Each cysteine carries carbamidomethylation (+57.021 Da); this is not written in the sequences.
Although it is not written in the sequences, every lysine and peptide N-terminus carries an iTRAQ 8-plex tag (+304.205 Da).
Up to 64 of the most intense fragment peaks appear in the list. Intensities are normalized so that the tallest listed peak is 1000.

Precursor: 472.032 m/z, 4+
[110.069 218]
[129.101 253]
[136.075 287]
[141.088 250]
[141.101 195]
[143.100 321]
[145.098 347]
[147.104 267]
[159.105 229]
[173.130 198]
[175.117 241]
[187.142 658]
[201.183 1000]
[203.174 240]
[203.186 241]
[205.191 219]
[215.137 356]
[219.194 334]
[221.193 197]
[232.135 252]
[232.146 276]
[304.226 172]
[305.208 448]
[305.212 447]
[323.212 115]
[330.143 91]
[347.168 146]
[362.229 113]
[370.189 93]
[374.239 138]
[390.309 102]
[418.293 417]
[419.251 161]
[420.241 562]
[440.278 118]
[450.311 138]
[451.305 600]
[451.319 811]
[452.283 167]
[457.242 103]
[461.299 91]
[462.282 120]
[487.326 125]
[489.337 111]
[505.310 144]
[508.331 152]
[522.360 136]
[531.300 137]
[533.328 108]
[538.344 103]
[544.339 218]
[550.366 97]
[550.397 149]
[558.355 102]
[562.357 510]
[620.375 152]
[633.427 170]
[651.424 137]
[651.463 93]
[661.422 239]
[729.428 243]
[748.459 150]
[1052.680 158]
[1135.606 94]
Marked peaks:
451.319 y1 +K
550.397 y2 +V
651.424 y3 +T
418.293 b1 +I
562.357 b3 +SG
661.422 b4 +V
748.459 b5 +S
1135.606 b10
633.427 y3-18
487.326 b2-18
544.339 b3-18
390.309 a1
305.212 cleaved tag
Call: ISGVSGEGSGVTVK, very high
Theoretical neutral mass: 1884.0778 Da | Matched intensity: 23% | Bonds covered: 8 of 13 | From protein: OCEL domain-containing protein (Ahy_A09g046317, A0A445BPG3) | Residues: 2014-2027 | Taxon: Arachis hypogaea | Measured neutral mass: 1884.099 Da | Residues whose order the peaks leave open: S2-G3, G6-G10

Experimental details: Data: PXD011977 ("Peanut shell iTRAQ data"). Material from Arachis hypogaea was analysed. Conditions of this sample: run type: fraction series; material: shell; extract: high-pH reversed-phase peptide fraction; itraq channels: mixed treatment conditions. The proteins had been digested by trypsin. The measurements were made on TripleTOF 5600.